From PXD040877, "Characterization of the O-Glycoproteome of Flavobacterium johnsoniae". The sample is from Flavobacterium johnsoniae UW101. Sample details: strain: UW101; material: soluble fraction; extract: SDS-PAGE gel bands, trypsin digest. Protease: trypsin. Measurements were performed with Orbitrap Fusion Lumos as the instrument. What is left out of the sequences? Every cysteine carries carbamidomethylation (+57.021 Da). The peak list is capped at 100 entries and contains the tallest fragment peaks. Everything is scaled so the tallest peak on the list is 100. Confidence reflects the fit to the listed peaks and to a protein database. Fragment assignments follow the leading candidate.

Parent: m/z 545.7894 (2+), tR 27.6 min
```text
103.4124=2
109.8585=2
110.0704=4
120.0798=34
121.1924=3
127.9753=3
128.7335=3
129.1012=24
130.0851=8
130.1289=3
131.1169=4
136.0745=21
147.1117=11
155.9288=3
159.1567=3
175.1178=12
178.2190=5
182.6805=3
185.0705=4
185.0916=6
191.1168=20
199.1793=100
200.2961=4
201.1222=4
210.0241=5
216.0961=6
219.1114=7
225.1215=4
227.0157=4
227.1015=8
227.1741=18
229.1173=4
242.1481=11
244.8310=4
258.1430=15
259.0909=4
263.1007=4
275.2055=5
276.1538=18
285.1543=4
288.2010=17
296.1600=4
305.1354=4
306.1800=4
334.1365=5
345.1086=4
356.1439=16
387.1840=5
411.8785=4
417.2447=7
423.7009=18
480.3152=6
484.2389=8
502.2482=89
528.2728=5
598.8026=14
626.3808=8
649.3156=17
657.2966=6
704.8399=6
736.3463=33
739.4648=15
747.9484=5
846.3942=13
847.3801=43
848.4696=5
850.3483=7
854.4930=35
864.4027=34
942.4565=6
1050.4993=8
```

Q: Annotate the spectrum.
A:
147.1117 y1 +K
276.1538 y2 +E
502.2482 y4 +PE
649.3156 y5 +F
736.3463 y6 +S
864.4027 y7 +Q
227.1741 b2 +LI
129.1012 y1-H2O
130.0851 y1-NH3
258.1430 y2-H2O
387.1840 y3-H2O
484.2389 y4-H2O
846.3942 y7-H2O
847.3801 y7-NH3
423.7009 y7-H2O 2+
199.1793 a2
216.0961 internal QS
227.1015 internal PE
242.1481 internal IQ
259.0909 internal EE
356.1439 internal PEE
120.0798 imm F

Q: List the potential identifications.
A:
1. LIQSFPEEK: almost certain, 99%

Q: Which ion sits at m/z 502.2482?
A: The identity of the m/z 502.2482 peak is y4: the last 4 residues (PEEK), charge 1+.

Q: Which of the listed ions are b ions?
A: b2.

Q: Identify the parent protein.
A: beta-N-acetylhexosaminidase (Fjoh_4808, A5FAG5), residues 652 to 660.

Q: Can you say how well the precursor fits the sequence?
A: That is an error of -5.8 ppm, since the calculated m/z is 545.7926.